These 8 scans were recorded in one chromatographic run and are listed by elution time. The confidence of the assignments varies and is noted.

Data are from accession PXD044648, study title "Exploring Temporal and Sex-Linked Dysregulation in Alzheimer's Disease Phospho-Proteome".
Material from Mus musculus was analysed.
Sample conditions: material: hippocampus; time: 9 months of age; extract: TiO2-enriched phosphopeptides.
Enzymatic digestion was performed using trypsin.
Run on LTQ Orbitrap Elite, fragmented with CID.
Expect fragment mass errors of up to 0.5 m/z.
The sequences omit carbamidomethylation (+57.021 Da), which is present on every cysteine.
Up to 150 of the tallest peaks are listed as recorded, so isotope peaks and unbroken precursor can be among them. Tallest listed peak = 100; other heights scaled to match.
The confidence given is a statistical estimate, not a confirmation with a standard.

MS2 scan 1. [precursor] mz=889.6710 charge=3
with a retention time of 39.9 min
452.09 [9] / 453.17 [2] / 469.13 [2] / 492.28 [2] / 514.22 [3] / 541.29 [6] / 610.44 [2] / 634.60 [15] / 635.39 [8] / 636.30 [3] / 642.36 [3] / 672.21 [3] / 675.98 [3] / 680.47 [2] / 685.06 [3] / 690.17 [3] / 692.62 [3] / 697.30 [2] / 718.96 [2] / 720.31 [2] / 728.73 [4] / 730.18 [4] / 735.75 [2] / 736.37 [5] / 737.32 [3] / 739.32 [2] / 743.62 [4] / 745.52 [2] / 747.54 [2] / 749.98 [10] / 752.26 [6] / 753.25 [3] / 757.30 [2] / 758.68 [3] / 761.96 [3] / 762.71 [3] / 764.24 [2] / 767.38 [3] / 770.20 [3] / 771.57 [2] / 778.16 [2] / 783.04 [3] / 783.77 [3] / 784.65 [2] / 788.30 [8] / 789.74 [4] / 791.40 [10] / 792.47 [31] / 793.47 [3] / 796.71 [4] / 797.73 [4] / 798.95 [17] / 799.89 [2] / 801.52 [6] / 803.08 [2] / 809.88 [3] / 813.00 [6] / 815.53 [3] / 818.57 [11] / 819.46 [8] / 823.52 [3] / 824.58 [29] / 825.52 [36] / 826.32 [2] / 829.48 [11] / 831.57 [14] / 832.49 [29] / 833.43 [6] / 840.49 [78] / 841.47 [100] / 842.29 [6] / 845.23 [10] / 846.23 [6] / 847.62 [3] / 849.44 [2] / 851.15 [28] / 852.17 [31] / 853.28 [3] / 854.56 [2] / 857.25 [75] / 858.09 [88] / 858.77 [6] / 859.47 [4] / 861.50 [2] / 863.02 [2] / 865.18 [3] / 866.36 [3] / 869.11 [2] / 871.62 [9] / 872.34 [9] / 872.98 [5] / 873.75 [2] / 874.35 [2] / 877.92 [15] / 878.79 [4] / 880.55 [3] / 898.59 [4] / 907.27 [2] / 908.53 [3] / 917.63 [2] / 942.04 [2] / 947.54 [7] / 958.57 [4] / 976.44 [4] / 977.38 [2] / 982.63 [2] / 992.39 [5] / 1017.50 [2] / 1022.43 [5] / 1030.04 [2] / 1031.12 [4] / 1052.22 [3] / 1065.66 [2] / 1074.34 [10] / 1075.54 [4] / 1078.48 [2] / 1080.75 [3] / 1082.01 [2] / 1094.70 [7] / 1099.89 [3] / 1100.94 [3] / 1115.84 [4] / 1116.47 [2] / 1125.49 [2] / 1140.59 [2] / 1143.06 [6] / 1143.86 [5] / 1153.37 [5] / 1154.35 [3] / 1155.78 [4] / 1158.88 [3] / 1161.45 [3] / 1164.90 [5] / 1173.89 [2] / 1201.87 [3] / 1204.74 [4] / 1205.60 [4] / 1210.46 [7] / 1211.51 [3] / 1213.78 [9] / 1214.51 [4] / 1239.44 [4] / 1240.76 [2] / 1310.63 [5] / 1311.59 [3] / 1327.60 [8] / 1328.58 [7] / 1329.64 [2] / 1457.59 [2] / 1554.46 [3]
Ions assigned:
b8-H2O	840.49
parent-H3PO4 3+	857.25
y7-NH3	832.49
b10	1074.34
y7-NH3 isotope	833.43
b10 isotope	1075.54
b20-H3PO4 2+	1161.45
b6	642.36
b5	514.22
y7	849.44
Interpretation: KNDGVKESSES[+79.9663]TNT[+79.9663]T[+79.9663]IEDEDTK 0.25; else KNDGVKES[+79.9663]SESTNT[+79.9663]T[+79.9663]IEDEDTK 0.15; else KNDGVKESS[+79.9663]ESTNT[+79.9663]T[+79.9663]IEDEDTK 0.10; else KNDGVKESSES[+79.9663]T[+79.9663]NT[+79.9663]TIEDEDTK 0.05
Same sequence; the site is what is uncertain.
Measured neutral mass: 2665.991 Da

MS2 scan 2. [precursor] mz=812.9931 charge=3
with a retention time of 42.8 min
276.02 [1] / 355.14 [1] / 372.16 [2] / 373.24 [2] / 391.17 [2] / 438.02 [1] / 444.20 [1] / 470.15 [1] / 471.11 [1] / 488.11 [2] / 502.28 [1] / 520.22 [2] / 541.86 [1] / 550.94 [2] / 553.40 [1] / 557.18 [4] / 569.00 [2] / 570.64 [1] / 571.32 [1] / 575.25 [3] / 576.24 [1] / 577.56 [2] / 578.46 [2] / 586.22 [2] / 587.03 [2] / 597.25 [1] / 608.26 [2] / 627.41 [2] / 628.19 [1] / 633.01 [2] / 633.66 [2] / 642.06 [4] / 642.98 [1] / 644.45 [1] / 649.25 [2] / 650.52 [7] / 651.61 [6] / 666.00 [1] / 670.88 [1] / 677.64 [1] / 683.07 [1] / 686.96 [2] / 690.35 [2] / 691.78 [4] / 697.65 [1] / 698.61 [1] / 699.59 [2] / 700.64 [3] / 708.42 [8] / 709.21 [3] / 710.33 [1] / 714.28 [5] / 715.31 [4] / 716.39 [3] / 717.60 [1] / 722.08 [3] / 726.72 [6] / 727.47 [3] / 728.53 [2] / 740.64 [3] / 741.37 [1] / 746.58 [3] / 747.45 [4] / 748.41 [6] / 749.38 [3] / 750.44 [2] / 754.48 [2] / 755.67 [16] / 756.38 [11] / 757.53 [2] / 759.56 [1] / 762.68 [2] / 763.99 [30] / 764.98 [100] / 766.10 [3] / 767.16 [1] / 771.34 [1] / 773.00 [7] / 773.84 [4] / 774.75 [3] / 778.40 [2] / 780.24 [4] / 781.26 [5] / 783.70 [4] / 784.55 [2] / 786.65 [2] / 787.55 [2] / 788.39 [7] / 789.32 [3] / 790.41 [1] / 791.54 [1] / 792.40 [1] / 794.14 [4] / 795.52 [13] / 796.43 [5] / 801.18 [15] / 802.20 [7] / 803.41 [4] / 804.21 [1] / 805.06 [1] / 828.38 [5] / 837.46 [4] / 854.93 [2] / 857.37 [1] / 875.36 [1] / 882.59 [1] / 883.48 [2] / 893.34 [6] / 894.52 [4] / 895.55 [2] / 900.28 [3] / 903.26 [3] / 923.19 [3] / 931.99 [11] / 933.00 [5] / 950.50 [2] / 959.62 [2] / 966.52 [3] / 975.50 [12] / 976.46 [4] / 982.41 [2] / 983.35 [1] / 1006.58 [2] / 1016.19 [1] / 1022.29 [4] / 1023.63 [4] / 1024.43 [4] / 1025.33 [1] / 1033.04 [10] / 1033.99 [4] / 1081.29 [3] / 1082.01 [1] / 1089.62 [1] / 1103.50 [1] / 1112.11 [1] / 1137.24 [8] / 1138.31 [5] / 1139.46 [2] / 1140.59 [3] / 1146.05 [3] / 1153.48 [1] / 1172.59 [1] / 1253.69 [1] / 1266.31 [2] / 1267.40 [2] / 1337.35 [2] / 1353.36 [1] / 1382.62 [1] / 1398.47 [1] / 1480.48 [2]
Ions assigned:
y6	763.99
y20 3+	755.67
y17 2+	975.50
y16 2+	931.99
y18 2+	1033.04
b14 2+	708.42
y9	1137.24
y7	893.34
y9 isotope	1138.31
y7 isotope	894.52
b16 2+	837.46
b6-H2O	557.18
y8	1022.29
b6	575.25
b21 2+	1146.05
b12 2+	586.22
y10	1266.31
b5	488.11
y10 isotope	1267.40
b6 isotope	576.24
Interpretation: N[+0.9840]GSLDSPGKQDAEDEEDEEDEK 0.95
Formula: C95H145N25O50
Mass error: +0.1 ppm
Backbone bonds with an ion: 10 of 21
Species: Mus musculus
Measured neutral mass: 2435.957 Da

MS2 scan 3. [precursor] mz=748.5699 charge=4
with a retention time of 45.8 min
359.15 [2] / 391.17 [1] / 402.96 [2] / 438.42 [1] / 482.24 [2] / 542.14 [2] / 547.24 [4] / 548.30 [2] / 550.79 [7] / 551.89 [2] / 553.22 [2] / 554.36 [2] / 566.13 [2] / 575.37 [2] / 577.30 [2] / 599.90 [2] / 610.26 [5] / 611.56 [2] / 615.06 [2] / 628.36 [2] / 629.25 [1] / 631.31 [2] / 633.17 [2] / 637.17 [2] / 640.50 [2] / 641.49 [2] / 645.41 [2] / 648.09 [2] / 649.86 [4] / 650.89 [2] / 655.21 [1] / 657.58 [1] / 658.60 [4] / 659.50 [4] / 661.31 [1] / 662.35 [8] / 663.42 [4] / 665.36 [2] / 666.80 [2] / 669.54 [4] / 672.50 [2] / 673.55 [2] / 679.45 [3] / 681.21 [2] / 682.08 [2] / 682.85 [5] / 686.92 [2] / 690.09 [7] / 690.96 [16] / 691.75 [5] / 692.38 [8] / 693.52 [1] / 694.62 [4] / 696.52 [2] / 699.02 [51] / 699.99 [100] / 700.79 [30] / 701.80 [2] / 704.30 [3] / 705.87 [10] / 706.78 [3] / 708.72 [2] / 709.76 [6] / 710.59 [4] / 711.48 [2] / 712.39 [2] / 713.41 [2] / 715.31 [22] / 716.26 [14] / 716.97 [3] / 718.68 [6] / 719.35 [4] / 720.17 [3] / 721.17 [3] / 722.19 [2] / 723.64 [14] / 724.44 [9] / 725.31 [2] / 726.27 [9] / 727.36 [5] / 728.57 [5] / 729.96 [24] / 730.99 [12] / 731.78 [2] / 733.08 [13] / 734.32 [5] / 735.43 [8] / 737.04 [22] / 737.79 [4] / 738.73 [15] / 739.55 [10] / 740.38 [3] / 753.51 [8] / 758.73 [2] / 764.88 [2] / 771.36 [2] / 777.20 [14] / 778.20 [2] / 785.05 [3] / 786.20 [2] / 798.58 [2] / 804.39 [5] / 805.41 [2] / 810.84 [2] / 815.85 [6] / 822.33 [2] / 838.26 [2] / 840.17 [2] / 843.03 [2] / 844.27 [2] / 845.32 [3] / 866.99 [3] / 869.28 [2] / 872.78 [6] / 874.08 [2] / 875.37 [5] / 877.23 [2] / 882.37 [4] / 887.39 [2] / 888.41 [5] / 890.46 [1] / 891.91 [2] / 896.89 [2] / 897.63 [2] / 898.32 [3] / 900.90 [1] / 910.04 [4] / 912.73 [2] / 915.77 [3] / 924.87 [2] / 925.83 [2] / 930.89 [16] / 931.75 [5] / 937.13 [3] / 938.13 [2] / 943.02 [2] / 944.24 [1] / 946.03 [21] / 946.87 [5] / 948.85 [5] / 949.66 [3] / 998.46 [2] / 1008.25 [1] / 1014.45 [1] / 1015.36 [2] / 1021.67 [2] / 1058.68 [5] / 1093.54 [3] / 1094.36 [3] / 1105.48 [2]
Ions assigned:
b19-H2O 3+	699.99
y13 2+	699.02
b20 3+	729.96
y7-H2O	715.31
b17 2+ or y18-H3PO4 2+	946.03
b22 3+	777.20
b14 2+ or y7	733.08
b8-H2O	726.27
y6	662.35
y9	875.37
y8	804.39
y6 isotope	663.42
y5	547.24
y8 isotope	805.41
Interpretation: KAEGAGTEEEGT[+79.9663]PKES[+79.9663]EPQAAADATEVK selected as M+1 0.50; else KAEGAGT[+79.9663]EEEGT[+79.9663]PKESEPQAAADATEVK selected as M+1 0.25; else KAEGAGT[+79.9663]EEEGTPKES[+79.9663]EPQAAADATEVK selected as M+1 0.10
Same sequence; the site is what is uncertain.
Species: Mus musculus
Measured neutral mass: 2990.250 Da (M+1 peak)

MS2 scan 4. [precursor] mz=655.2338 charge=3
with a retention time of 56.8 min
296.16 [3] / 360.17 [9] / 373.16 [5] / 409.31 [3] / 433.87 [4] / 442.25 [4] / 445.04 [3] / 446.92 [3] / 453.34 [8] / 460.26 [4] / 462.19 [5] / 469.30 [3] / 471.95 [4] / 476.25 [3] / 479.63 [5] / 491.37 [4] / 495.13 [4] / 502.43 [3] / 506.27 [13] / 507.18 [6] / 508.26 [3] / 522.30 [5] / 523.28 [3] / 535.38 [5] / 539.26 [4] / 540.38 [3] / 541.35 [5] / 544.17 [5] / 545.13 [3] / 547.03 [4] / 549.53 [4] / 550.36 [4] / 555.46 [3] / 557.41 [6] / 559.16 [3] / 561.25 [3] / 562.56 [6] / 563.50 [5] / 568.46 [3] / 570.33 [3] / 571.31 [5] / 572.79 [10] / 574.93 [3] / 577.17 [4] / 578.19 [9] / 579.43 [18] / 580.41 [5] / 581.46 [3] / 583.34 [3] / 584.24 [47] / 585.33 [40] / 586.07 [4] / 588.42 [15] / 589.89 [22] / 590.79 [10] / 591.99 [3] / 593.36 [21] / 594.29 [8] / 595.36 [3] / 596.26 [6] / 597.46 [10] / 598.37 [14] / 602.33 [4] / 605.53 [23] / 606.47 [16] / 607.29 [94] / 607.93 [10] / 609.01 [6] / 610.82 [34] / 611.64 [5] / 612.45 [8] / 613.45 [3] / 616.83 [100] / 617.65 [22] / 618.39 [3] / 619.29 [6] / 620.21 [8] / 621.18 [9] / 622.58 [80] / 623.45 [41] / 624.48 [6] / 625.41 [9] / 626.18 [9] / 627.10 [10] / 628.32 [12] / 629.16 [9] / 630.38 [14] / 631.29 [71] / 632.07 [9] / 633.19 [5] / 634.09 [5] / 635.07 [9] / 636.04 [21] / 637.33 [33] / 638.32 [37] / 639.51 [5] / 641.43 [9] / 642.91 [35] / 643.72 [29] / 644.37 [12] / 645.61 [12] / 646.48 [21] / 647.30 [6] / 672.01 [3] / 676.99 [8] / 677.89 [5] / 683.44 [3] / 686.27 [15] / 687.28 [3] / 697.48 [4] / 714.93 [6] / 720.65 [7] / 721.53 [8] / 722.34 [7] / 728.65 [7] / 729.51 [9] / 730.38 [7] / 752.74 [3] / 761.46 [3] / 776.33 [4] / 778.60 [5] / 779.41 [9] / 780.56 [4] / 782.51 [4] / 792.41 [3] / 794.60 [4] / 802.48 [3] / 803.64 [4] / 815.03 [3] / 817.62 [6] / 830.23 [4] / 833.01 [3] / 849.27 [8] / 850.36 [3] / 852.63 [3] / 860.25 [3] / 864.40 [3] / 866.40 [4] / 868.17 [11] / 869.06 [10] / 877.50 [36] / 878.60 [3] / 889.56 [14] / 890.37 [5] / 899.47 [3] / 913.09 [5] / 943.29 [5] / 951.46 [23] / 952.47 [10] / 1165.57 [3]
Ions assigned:
parent-H3PO4 3+	622.58
b10-H2O 2+	584.24
b12-H3PO4 2+	637.33
y5 or b10 2+	593.36
y4	506.27
b11-H3PO4 2+	572.79
y13 2+ or b14-H3PO4 2+	729.51
y7	779.41
b8-H3PO4	943.29
y8	866.40
b7-H3PO4	830.23
y7 isotope	780.56
Interpretation: THS[+79.9663]TSS[+79.9663]S[+79.9663]IGSGESPFSR 0.10; else THS[+79.9663]TS[+79.9663]SS[+79.9663]IGSGESPFSR 0.10; else T[+79.9663]HSTSS[+79.9663]S[+79.9663]IGSGESPFSR 0.10; else T[+79.9663]HSTS[+79.9663]SS[+79.9663]IGSGESPFSR 0.05
Same sequence; the site is what is uncertain.
Measured neutral mass: 1962.680 Da

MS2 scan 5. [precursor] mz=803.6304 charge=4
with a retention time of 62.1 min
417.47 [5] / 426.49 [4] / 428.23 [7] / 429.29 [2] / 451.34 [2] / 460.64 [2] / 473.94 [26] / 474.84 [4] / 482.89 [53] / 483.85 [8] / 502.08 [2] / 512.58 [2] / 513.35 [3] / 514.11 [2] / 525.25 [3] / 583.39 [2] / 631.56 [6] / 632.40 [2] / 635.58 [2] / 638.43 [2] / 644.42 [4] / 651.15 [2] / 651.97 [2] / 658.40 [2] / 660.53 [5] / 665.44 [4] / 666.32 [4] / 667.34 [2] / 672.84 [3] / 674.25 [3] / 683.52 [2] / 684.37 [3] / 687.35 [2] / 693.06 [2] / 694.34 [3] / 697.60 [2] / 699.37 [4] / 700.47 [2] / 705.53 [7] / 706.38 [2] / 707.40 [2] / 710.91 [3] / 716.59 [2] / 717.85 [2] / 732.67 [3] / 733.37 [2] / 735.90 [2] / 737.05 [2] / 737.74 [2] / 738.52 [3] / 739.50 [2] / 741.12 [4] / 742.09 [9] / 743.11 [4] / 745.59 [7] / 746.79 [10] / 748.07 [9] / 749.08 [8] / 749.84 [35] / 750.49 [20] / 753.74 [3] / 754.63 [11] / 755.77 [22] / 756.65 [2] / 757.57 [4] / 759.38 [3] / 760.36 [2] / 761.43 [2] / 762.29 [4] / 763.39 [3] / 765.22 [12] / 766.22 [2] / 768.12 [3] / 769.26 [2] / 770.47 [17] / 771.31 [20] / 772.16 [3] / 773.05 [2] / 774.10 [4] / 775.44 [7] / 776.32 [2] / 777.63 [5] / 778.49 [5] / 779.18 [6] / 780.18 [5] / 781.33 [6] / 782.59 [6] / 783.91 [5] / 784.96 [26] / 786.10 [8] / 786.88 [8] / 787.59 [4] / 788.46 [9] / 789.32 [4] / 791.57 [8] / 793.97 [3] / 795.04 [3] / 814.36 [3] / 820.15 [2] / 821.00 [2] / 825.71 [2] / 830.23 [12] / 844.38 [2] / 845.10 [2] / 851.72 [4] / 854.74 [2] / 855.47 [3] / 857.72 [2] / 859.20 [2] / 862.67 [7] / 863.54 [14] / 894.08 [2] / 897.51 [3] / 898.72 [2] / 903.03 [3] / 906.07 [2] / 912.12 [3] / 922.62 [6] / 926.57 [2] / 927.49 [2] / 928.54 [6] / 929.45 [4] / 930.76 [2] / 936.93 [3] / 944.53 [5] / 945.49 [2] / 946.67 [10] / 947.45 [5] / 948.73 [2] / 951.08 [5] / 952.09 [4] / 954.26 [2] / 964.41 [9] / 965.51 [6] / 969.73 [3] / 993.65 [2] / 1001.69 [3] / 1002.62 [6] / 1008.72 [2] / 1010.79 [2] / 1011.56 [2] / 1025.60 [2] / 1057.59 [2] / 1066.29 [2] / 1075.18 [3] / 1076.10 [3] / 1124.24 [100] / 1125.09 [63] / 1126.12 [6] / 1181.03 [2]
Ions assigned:
y19 2+	1124.24
b9 2+	482.89
y19 3+	749.84
b7	750.49
y16 2+	946.67
b9	964.41
b4	428.23
b9 isotope	965.51
b5	525.25
b4 isotope	429.29
Interpretation: RVGDPPQTLPEEPMEVQGAERTS[+79.9663]PEPQR selected as M+1 0.55
Measured neutral mass: 3210.492 Da (M+1 peak)

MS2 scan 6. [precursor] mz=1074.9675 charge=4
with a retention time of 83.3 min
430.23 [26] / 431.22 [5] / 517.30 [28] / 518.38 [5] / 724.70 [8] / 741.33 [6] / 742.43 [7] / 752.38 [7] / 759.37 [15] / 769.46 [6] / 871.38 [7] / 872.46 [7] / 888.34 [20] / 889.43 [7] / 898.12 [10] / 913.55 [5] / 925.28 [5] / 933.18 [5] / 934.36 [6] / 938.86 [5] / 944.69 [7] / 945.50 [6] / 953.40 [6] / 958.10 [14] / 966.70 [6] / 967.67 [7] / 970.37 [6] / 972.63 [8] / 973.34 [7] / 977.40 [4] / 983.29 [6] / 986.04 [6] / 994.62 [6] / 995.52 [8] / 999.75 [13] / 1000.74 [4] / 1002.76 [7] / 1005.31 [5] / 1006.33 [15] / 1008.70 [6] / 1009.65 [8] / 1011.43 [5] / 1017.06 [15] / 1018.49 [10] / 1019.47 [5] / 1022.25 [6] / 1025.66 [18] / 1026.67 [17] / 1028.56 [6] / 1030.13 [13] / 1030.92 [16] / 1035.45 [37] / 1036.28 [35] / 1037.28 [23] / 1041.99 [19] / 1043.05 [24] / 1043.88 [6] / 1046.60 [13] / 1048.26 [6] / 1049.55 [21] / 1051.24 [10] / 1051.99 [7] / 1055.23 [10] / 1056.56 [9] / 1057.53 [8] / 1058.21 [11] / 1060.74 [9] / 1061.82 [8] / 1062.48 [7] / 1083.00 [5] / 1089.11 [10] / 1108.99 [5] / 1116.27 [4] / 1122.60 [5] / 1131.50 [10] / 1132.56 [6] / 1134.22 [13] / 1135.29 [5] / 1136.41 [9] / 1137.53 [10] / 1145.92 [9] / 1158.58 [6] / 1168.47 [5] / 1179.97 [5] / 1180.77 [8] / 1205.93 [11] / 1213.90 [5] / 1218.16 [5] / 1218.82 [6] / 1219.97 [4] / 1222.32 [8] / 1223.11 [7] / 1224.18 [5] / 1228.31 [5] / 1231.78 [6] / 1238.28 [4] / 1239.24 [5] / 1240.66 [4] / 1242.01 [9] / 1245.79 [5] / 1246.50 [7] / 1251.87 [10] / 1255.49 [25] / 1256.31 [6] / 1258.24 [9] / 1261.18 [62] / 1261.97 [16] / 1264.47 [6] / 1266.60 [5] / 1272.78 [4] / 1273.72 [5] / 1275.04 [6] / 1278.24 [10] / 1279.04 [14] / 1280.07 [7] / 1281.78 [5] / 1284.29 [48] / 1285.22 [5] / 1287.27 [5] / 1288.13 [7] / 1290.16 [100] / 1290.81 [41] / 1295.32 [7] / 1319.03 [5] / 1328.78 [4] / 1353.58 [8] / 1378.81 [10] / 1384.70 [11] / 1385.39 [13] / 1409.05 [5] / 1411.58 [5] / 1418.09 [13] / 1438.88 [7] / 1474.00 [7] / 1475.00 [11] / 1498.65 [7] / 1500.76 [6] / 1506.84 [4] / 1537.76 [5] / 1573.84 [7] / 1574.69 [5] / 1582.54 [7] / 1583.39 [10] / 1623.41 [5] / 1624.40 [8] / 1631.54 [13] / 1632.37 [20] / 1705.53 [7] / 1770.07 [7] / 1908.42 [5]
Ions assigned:
b31 3+	1290.16
b30 3+	1261.18
y9	1035.45
y5	517.30
y4	430.23
y8	888.34
b8	1025.66
y7	759.37
y25 3+ or b24-H2O 3+	1006.33
b22 2+	1418.09
y28 3+	1134.22
y9-NH3	1018.49
b14 2+	898.12
y21 2+	1251.87
y8 isotope	889.43
y8-NH3	871.38
b6-NH3	752.38
b10	1281.78
b12	1537.76
y9-NH3 isotope	1019.47
y4 isotope	431.22
Interpretation: KQQQQQQQQQQQEQQHSS[+79.9663]FEDELSEVFENQSPDAK 0.35; else KQQQQQQQQQQQEQQHS[+79.9663]SFEDELSEVFENQSPDAK 0.30; else KQQQQQQQQQQQEQQHSSFEDELS[+79.9663]EVFENQSPDAK 0.25
Same sequence; the site is what is uncertain.
Species: Mus musculus
Measured neutral mass: 4295.841 Da

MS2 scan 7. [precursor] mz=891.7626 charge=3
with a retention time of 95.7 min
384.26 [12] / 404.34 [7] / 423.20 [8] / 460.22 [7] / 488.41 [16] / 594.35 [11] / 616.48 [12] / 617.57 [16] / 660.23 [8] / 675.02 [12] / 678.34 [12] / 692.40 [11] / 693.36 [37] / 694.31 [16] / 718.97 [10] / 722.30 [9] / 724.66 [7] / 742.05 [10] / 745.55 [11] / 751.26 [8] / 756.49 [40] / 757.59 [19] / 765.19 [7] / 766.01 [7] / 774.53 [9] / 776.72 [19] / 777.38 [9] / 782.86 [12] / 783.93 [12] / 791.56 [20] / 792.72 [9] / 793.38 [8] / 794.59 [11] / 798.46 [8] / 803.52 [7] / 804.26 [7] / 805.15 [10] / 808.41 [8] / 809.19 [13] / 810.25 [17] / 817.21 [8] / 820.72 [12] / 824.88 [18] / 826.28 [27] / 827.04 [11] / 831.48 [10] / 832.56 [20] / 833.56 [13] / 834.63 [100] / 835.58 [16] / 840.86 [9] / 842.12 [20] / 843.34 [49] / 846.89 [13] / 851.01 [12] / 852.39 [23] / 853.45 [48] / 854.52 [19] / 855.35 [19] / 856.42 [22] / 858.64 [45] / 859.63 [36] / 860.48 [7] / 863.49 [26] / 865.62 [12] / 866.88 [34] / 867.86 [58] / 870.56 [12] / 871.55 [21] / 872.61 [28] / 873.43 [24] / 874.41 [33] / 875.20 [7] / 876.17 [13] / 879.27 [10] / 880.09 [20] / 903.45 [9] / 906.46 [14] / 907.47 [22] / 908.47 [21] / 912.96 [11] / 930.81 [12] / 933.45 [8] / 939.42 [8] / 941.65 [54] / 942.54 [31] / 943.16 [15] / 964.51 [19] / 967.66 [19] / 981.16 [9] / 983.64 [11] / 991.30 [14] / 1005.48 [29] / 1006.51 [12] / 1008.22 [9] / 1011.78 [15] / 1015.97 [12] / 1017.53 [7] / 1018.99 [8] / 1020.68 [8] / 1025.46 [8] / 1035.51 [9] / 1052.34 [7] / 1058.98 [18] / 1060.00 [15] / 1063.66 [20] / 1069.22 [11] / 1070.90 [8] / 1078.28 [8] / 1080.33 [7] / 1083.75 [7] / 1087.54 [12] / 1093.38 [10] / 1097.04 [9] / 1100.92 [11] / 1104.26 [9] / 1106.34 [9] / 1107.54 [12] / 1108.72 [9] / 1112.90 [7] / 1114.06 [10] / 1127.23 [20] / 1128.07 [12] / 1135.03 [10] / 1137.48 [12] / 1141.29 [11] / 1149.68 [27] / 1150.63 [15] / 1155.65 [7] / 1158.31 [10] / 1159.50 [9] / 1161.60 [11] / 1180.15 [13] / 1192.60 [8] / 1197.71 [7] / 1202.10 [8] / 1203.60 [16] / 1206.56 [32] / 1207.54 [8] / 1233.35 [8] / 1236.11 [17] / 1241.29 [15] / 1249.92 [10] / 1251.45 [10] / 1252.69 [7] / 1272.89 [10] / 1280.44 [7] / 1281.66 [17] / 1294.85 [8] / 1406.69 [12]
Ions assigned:
y14 2+	834.63
y16 2+	941.65
parent-H3PO4 3+	858.64
y12 2+	756.49
b7-H3PO4	693.36
b21 2+	1206.56
b9	1005.48
b20 2+	1149.68
b9-H3PO4	907.47
y7	832.56
b10-H3PO4 or b17 2+	964.51
y21 2+ or y10-NH3	1203.60
y4	488.41
b7-H3PO4 isotope	694.31
b8	906.46
y17 2+	991.30
y7 isotope	833.56
b9 isotope	1006.51
y11 2+	675.02
y5	616.48
y9	1107.54
b6	692.40
b6-H3PO4	594.35
b11	1161.60
y6	745.55
y9 isotope	1108.72
b8-H3PO4	808.41
Interpretation: VS[+79.9663]PVNDVDVGVYQLM[+15.9949]QSEQLLSR selected as M+1 0.90; else VS[+79.9663]PVNDVDVGVYQ[+0.9840]LM[+15.9949]QSEQLLSR 0.05
The extra dalton could be deamidation or an isotope peak.
Formula: C111H183N30O42PS
Backbone bonds with an ion: 13 of 22
Species: Mus musculus
Measured neutral mass: 2672.266 Da (M+1 peak)

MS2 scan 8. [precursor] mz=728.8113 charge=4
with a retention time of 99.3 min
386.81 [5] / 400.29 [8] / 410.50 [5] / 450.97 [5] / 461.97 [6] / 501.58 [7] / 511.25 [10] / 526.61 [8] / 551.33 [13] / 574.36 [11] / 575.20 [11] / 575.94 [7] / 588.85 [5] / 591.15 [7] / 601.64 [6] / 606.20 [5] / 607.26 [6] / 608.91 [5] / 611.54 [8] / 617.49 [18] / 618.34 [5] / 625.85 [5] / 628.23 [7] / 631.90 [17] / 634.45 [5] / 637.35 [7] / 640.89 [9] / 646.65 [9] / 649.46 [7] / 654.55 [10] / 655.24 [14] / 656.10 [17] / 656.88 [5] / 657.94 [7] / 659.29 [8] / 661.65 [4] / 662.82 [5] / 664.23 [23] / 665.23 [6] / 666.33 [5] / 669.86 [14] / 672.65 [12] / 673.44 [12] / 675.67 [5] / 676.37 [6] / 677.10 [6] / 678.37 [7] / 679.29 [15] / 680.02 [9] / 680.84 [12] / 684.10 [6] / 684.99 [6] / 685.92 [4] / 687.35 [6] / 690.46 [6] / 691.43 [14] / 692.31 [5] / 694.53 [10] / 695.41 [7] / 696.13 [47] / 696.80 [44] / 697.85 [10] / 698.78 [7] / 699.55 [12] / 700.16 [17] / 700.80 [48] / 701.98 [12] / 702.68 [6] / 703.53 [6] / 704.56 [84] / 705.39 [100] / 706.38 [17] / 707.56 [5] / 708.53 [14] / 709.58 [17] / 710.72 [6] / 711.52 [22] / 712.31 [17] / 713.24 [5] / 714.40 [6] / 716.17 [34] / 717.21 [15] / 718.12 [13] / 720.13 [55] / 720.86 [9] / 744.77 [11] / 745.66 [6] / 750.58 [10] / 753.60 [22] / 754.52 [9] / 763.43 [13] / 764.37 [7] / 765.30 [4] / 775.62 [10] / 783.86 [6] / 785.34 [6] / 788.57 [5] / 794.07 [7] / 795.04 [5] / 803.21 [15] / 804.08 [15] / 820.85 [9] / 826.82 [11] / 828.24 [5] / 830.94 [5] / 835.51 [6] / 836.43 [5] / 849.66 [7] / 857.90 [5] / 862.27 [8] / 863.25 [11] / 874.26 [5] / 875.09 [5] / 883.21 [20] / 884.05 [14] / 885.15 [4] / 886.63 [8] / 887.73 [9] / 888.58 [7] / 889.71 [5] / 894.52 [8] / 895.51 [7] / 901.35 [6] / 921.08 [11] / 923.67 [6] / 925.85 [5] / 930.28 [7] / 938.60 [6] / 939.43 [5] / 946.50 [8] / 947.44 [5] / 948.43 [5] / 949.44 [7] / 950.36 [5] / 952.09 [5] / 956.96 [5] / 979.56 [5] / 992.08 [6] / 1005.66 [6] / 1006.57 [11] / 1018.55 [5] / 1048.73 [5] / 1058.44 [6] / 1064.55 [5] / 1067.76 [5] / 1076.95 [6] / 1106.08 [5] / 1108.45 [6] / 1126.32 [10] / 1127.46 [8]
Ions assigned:
parent-H3PO4 4+	704.56
y5	664.23
y13 2+	753.60
y15 2+	883.21
y14 2+	803.21
y6	763.43
y4	551.33
b9 2+	574.36
b13 2+	820.85
y7	862.27
y6 isotope	764.37
y8	949.44
y5 isotope	665.23
y8 isotope	950.36
Interpretation: NHRESNS[+79.9663]NQCVYAAHNSVVIDECK selected as M+1 0.10; else N[+0.9840]HRESNS[+79.9663]NQCVYAAHNSVVIDECK 0.10; else NHRESNS[+79.9663]N[+0.9840]QCVYAAHNSVVIDECK 0.10; else NHRESNS[+79.9663]NQCVYAAHN[+0.9840]SVVIDECK 0.10
The extra dalton could be deamidation or an isotope peak.
Measured neutral mass: 2911.216 Da (M+1 peak)